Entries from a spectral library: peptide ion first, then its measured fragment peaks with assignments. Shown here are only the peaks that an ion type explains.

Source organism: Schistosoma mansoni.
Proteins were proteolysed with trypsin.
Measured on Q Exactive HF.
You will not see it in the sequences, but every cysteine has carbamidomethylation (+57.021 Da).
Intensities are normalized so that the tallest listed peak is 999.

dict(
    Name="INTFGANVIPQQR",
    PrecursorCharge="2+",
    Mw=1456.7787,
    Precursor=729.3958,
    data=[
    (101.071,23,"imm(Q)"),
    (120.081,116,"imm(F)"),
    (175.119,98,"y1+"),
    (198.086,19,"int NT-H2O"),
    (211.107,24,"b2-NH3+"),
    (216.098,43,"int NT"),
    (226.118,20,"int PQ"),
    (228.134,154,"b2+"),
    (286.151,25,"y2-NH3+"),
    (303.175,18,"y2+"),
    (311.170,103,"b3-H2O+"),
    (329.181,80,"b3+"),
    (511.262,87,"y4-NH3+"),
    (528.288,999,"y4+"),
    (586.296,20,"b6-H2O+"),
    (641.373,381,"y5+"),
    (740.438,102,"y6+"),
    (817.418,27,"b8+"),
    (854.482,293,"y7+"),
    (925.516,226,"y8+"),
    (982.540,707,"y9+"),
    (1129.613,337,"y10+"),
    (1230.649,147,"y11+")
]
)
Probability correct: 99%

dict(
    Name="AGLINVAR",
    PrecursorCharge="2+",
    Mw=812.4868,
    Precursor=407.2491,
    data=[
    (72.081,229,"imm(V)"),
    (86.097,999,"imm(L/I)"),
    (87.055,13,"imm(N)"),
    (129.066,13,"b2+"),
    (175.118,47,"y1+"),
    (242.150,16,"b3+"),
    (246.156,14,"y2+"),
    (345.223,13,"y3+"),
    (442.239,12,"y4-NH3+"),
    (459.266,168,"y4+"),
    (572.350,130,"y5+")
]
)
Probability correct: 99%

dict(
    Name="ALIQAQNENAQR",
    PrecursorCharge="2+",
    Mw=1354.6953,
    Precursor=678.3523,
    data=[
    (101.071,63,"imm(Q)"),
    (157.133,222,"a2+"),
    (175.119,118,"y1+"),
    (185.128,259,"b2+"),
    (200.103,29,"int QA"),
    (242.149,114,"int IQ"),
    (286.150,25,"y2-NH3+"),
    (298.212,72,"b3+"),
    (303.178,30,"y2+"),
    (313.186,20,"int IQA"),
    (488.258,105,"y4+"),
    (520.751,28,"y9-H2O++"),
    (617.296,103,"y5+"),
    (731.342,266,"y6+"),
    (841.389,66,"y7-H2O+"),
    (842.378,101,"y7-NH3+"),
    (859.400,311,"y7+"),
    (913.408,39,"y8-NH3+"),
    (930.435,999,"y8+"),
    (1040.485,37,"y9-H2O+"),
    (1041.473,227,"y9-NH3+"),
    (1058.494,614,"y9+"),
    (1171.572,133,"y10+")
]
)
Probability correct: 99%

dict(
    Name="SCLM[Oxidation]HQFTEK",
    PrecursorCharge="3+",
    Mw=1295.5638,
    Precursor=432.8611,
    data=[
    (102.055,149,"imm(E)"),
    (110.071,658,"imm(H)"),
    (120.081,393,"imm(F)"),
    (129.102,999,"y1-H2O+"),
    (133.042,102,"imm(C(cam))"),
    (147.112,820,"y1+"),
    (180.102,311,"y3-H2O++"),
    (248.069,275,"b2+"),
    (258.145,106,"y2-H2O+"),
    (377.203,105,"y3+"),
    (395.199,225,"y6++"),
    (524.270,334,"y4+"),
    (635.306,154,"y5-NH3+"),
    (652.333,383,"y5+"),
    (789.389,543,"y6+")
]
)
Probability correct: 99%